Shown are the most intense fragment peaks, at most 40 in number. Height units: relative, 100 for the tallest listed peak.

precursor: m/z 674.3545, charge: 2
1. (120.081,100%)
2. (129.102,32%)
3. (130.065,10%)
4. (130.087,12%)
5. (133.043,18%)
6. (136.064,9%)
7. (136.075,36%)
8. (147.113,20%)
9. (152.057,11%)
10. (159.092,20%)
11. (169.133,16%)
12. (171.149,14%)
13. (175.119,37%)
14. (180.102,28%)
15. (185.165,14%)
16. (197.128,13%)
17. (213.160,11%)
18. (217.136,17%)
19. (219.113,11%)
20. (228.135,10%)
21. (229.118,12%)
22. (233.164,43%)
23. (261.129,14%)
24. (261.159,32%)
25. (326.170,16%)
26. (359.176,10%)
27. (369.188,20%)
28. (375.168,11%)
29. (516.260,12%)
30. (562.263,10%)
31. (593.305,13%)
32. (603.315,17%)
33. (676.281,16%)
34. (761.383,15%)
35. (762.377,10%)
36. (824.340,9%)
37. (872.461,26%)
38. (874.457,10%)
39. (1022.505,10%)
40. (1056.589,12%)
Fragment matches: y1 +K 147.113, y5 603.315, y7 +GT 761.383, b2 +IM[Oxidation] 261.129, b3 +N 375.168, y1-H2O 129.102, y1-NH3 130.087, b2-CH4SO 197.128
Best match: IM[Oxidation]NVLGTPIDMK
Confidence in the match: 90%
Alternatives: none
Monoisotopic mass: 1346.6938 Da | Precursor mass error: +0.5 ppm | Explained intensity: 18% | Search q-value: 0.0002 | From protein: ATP synthase subunit beta (atpD, B4F0E7) | Position in protein: 88-99 | Species: Proteus mirabilis | Precursor neutral mass: 1346.694 Da | Order taken from the database: I1-M2, V4-L5, G6-T7, P8-M11

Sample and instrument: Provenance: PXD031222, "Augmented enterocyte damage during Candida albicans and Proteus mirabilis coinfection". Species in the dataset: Candida albicans and Proteus mirabilis HI4320. Sample conditions: strain: HI4320; medium: KBM cell culture medium; treatment: none (unconditioned medium); time: 5 h. The digesting enzyme was trypsin. Instrument = Q Exactive HF.